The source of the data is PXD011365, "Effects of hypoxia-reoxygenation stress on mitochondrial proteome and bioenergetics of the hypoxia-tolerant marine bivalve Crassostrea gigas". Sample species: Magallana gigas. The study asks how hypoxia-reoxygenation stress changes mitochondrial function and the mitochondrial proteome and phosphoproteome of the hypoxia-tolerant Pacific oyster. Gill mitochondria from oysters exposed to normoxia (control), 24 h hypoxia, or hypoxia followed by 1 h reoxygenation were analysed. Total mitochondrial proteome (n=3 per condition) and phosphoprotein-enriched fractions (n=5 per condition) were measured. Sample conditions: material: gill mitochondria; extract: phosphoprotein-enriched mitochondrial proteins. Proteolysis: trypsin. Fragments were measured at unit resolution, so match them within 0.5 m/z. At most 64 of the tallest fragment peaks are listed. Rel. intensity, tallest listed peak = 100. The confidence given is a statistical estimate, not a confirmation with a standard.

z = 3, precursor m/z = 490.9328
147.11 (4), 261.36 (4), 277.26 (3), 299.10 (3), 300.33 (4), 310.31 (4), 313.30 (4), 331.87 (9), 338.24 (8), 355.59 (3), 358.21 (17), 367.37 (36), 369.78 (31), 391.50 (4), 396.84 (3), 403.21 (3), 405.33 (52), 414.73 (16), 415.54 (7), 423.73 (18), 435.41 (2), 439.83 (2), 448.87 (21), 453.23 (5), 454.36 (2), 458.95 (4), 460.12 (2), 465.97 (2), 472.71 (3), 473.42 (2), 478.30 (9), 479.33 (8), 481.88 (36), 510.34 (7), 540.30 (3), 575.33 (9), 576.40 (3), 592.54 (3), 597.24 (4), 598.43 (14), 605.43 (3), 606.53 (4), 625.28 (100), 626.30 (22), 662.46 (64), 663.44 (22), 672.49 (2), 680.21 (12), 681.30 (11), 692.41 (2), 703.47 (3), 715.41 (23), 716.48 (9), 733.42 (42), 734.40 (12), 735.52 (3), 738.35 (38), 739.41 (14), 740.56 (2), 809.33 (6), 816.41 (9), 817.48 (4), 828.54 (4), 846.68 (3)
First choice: KYDAFLASDSLIK - 0.99
Modifications: none; Molecular formula: C68H107N15O21; Calculated monoisotopic mass: 1469.7766 Da; Intensity explained: 73%; Backbone bonds with an ion: 6 of 12; Neutral mass: 1469.777 Da; Order not fixed by the main ion series: K1-A4, D9-I12
Ion assignments:
147.11: y1
575.33: y5
662.46: y6
331.87: y6++
733.42: y7
367.37: y7++
423.73: y8++
478.30: b4
625.28: b5
738.35: b6
369.78: b6++
809.33: b7
405.33: b7++
448.87: b8++
715.41: y7-H2O
358.21: y7-H2O++
414.73: y8-H2O++
576.40: y5 iso1
626.30: b5 iso1
663.44: y6 iso1
716.48: y7-H2O iso1
734.40: y7 iso1
739.41: b6 iso1